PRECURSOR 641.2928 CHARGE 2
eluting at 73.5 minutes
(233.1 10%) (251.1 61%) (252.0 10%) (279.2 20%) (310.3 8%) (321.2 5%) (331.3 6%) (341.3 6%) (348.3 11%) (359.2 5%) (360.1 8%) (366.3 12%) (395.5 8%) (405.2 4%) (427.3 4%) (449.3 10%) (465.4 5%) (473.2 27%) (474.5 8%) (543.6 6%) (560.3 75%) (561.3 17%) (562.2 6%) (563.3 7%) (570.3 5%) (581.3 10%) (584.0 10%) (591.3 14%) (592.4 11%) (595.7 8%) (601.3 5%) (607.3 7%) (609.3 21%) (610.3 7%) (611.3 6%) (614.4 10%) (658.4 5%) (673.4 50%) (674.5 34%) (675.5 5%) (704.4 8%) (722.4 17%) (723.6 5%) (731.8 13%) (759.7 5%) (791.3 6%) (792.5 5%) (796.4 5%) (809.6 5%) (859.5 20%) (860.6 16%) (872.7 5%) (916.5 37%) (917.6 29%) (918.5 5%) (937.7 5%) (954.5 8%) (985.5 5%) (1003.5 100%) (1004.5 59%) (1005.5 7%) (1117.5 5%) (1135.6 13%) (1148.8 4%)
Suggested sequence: N[Deamidated]YSGWISYYK
Confidence: 98%
Modifications: deamidation on N1
Monoisotopic mass: 1280.5714 Da
Cleavages seen: 9 of 9
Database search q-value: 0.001
Observed mass: 1280.571 Da
Assignments:
m/z 251.1: a2
m/z 279.2: b2
m/z 310.3: y2
m/z 348.3: b3-H2O
m/z 366.3: b3
m/z 405.2: b4-H2O
m/z 473.2: y3
m/z 560.3: y4
m/z 561.3: y4 isotope
m/z 581.3: a5
m/z 584.0: y9++
m/z 591.3: b5-H2O
m/z 609.3: b5
m/z 610.3: b5 isotope
m/z 673.4: y5
m/z 704.4: b6-H2O
m/z 722.4: b6
m/z 723.6: b6 isotope
m/z 791.3: b7-H2O
m/z 809.6: b7
m/z 859.5: y6
m/z 916.5: y7
m/z 954.5: b8-H2O
m/z 985.5: y8-H2O
m/z 1003.5: y8
m/z 1004.5: y8 isotope
m/z 1117.5: b9-H2O
m/z 1135.6: b9

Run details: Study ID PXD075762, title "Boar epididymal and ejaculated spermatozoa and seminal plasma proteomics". Sample organism: Sus scrofa domesticus. Sample conditions: strain: Pietrain; material: ejaculated spermatozoa; health: mature fertile; fraction: gel band 18; extract: SDS extraction, SDS-PAGE in-gel tryptic digest. The digestion used trypsin. Tandem mass spectra were obtained on LTQ Orbitrap Velos by means of CID fragmentation. Fragment tolerance: 0.5 m/z.